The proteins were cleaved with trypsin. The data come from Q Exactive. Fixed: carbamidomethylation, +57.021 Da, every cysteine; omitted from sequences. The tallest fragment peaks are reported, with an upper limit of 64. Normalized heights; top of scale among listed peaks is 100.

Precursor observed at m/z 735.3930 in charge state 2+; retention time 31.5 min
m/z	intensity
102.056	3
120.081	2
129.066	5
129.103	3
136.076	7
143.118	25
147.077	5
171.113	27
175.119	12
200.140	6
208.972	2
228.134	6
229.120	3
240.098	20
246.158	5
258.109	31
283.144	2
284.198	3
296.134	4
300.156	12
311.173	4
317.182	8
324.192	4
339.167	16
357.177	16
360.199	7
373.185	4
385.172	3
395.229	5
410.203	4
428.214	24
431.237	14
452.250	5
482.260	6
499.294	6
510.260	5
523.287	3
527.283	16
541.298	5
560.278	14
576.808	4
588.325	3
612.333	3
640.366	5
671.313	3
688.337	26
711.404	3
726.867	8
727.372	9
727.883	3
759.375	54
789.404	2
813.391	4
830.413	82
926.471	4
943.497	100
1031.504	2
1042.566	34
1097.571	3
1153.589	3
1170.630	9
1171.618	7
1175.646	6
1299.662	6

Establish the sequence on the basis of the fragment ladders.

The neutral mass of the precursor (m/z 735.3930, 2+) is 1468.771 Da.

The y ions, taken from the C-terminus, build up from water plus a proton (19.018):
y1 175.119: +156.101 = R
y2 246.158: +71.039 = A
y3 360.199: +114.041 = N
y4 431.237: +71.038 = A
y5 560.278: +129.041 = E
y6 688.337: +128.059 = Q
y7 759.375: +71.038 = A
y8 830.413: +71.038 = A
y9 943.497: +113.084 = L/I
y10 1042.566: +99.069 = V
y11 1170.630: +128.064 = Q
y12 1299.662: +129.032 = E
Step from the final y ion to the whole peptide (MH+): 170.12 = a gap that fits A + V, or G + L/I (order open)

Beginning at a proton (1.007), read the b ions from the N-terminus:
b2 171.113: +170.106 = a gap that fits A + V, or G + L/I (order open)
b3 300.156: +129.043 = E
b4 428.214: +128.058 = Q
b5 527.283: +99.069 = V
b6 640.366: +113.083 = L/I
b7 711.404: +71.038 = A

Sequence with mass gaps: <170.106>EQVLAAQEANAR. Leu and Ile weigh the same, so both are written L.

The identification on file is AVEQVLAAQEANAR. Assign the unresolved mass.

Gap 170.106 -> AV (170.106)
Whole peptide: calculated 1468.763 Da, measured 1468.771.

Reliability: secure, 99%
Peak assignments: 175.119 = y1, 246.158 = y2, 360.199 = y3, 431.237 = y4, 560.278 = y5, 688.337 = y6, 759.375 = y7, 830.413 = y8, 943.497 = y9, 1042.566 = y10, 1170.630 = y11, 1299.662 = y12, 171.113 = b2, 300.156 = b3, 428.214 = b4, 527.283 = b5, 640.366 = b6, 711.404 = b7, 671.313 = y6-NH3, 813.391 = y8-NH3, 926.471 = y9-NH3, 1153.589 = y11-NH3, 576.808 = y11-H2O²⁺, 410.203 = b4-H2O, 510.260 = b5-NH3, 143.118 = a2, 200.140 = internal QV-CO, 228.134 = internal QV, 229.120 = internal VE, 240.098 = internal EQ-H2O, 258.109 = internal EQ, 284.198 = internal VLA, 339.167 = internal VEQ-H2O, 357.177 = internal VEQ, 102.056 = Imm-E